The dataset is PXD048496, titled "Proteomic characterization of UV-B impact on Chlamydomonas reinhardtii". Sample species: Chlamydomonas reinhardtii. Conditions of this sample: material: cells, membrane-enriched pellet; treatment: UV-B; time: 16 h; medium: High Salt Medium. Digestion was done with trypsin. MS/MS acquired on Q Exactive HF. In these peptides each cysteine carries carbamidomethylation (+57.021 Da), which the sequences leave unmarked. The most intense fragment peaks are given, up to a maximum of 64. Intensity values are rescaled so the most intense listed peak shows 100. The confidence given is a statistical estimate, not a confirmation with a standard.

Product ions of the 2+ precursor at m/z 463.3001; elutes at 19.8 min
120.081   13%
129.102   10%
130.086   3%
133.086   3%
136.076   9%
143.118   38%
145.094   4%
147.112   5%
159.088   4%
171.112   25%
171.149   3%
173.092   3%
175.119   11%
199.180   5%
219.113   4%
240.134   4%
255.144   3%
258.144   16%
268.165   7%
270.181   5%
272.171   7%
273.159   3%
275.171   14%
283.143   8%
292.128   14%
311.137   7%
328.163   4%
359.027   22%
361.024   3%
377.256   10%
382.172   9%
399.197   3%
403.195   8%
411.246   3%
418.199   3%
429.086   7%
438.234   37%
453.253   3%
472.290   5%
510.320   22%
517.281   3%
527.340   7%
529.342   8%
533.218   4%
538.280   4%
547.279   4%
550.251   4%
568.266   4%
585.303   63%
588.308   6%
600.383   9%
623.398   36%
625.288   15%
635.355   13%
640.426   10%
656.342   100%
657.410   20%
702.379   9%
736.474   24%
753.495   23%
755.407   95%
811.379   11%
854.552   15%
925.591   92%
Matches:
#1 ATLLVRPR (prob. 99%)
Modified residues: none
Elemental formula: C41H76N14O10
Theoretical neutral mass: 924.5869 Da
Intensity explained: 29%
Bond coverage: 6 of 7
From protein: Malate synthase (MS1, Q6X898)
Position in protein: 162-169
Protein's organism: Chlamydomonas reinhardtii
Precursor neutral mass: 924.586 Da
Order taken from the database: V5-R6
Explained peaks: 175.119 y1 | 272.171 y2 | 527.340 y4 | 640.426 y5 | 753.495 y6 | 377.256 y6++ | 854.552 y7 | 173.092 b2 | 255.144 y2-NH3 | 411.246 y3-NH3 | 510.320 y4-NH3 | 623.398 y5-NH3 | 736.474 y6-NH3 | 268.165 b3-H2O | 925.591 prec